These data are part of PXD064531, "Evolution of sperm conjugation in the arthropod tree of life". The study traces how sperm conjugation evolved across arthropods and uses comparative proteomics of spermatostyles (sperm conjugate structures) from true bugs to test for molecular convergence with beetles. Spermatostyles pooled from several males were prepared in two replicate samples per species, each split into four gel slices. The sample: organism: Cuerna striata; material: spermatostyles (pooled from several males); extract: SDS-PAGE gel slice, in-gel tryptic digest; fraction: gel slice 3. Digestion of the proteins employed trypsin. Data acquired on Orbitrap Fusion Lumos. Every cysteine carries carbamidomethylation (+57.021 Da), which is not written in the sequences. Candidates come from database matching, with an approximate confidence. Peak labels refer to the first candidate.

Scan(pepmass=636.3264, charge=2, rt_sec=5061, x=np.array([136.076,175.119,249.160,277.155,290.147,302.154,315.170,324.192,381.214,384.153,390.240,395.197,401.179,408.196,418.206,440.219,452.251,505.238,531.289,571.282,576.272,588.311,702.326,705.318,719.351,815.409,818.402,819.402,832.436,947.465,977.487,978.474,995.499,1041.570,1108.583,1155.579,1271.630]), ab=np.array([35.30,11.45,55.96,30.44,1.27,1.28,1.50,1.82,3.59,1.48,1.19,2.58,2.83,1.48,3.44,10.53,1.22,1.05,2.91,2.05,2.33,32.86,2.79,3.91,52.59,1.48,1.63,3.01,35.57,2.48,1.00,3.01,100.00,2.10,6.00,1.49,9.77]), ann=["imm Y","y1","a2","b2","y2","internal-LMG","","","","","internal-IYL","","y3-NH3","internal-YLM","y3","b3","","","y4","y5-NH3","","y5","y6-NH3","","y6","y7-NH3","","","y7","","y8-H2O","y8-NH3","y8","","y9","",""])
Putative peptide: YIYLMGLQDR 99%
PTMs: none
Monoisotopic mass: 1270.6380 Da
Precursor error: +0.2 ppm
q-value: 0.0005
Stretches of unproven order: none